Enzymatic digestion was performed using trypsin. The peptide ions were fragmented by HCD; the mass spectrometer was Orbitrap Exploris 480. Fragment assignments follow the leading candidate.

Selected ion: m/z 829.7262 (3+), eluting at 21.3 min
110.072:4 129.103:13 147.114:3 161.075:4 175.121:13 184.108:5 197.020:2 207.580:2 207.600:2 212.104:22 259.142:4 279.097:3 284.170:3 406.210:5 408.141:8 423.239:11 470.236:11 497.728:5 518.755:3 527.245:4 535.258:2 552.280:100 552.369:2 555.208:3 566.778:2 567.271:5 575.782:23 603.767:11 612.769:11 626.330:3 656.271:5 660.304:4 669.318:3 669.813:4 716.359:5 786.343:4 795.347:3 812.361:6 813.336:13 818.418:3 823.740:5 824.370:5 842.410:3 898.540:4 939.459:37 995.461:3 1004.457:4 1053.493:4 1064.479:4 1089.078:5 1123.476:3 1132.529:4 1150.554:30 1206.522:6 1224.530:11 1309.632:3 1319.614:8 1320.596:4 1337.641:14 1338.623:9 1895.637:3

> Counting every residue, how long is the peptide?
21 residues.

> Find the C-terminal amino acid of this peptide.
Lysine, i.e. K.

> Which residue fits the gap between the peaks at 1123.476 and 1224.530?
Gap: 101.054 | Match: threonine (T) | Residue mass: 101.048

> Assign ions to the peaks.
y(8) at 939.459 | y(10) at 1150.554 | y(10)++ at 575.782 | PN internal at 212.104 | b(11) at 1337.641 | y(1)-H2O at 129.103 | b(10)++ at 612.769 | b(10) at 1224.530 | y(8)++ at 470.236 | b(10)-H2O++ at 603.767 | b(11)-H2O at 1319.614 | YDE internal at 408.141 | b(10)-H2O at 1206.522 | b(8)++ at 497.728 | precursor-H2O+++ at 823.740 | y(10)-NH3++ at 567.271 | PN-CO internal at 184.108 | b(6) at 716.359 | immonium H at 110.072 | y(9) at 1053.493 | y(17)++ at 1004.457 | b(11)-H2O++ at 660.304 | b(11)-NH3 at 1320.596 | a(2) at 161.075 | y(10)-H2O at 1132.529 | y(9)++ at 527.245 | b(11)++ at 669.318 | y(7) at 842.410 | b(9) at 1123.476 | y(1) at 147.114 | a(11) at 1309.632 | y(5) at 626.330 | YD internal at 279.097 | y(2) at 284.170 | y(17)-H2O++ at 995.461 | y(10)-H2O++ at 566.778

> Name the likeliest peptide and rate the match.
GMKYHVYDETIPNPTDENVHK (confidence 99%)